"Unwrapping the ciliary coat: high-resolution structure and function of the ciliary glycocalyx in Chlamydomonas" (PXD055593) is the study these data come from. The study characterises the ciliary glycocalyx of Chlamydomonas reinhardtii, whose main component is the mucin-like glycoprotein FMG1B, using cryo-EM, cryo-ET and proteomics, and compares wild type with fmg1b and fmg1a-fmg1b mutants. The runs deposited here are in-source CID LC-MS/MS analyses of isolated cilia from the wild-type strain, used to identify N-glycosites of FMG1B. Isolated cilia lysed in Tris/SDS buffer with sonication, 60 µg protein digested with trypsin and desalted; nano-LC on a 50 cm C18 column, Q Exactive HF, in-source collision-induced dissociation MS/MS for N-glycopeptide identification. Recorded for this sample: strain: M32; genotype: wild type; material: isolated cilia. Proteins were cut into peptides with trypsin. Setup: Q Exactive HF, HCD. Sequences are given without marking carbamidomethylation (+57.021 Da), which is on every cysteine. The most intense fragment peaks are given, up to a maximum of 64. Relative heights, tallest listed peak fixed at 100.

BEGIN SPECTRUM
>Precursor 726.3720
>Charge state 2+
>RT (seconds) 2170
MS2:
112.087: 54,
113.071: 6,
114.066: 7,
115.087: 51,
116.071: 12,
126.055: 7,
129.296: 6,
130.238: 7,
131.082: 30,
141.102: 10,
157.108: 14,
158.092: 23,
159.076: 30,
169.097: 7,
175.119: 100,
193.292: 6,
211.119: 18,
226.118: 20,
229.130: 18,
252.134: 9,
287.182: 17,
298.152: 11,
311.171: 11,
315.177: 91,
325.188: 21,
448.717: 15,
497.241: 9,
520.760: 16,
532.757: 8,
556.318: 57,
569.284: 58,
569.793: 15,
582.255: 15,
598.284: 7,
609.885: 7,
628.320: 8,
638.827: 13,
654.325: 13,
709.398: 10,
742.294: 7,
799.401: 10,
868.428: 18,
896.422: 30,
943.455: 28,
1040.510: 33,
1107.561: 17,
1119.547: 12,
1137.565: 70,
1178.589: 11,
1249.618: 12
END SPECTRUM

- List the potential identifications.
  SARPPGSNEPAAAAR, high

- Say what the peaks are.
  imm R-NH3 at 112.09; a(2) at 131.08; int PA-CO at 141.10; y(1)-H2O at 157.11; y(1)-NH3 at 158.09; b(2) at 159.08; int PA at 169.10; y(1) at 175.12; y(2)-NH3 at 229.13; int PPG at 252.13; a(3) at 287.18; b(3)-NH3 at 298.15; int PAAA at 311.17; b(3) at 315.18; b(9) 2+ at 448.72; b(10) 2+ at 497.24; y(11) 2+ at 520.76; b(11) 2+ at 532.76; y(6) at 556.32; y(12) 2+ at 569.28; int PPGSNE at 582.26; y(13)-NH3 2+ at 638.83; y(8) at 799.40; y(9)-H2O at 868.43; b(9) at 896.42; y(10) at 943.46; y(11) at 1040.51; y(12)-H2O at 1119.55; y(12) at 1137.57

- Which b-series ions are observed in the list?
  b2, b3, b9, b10 and b11.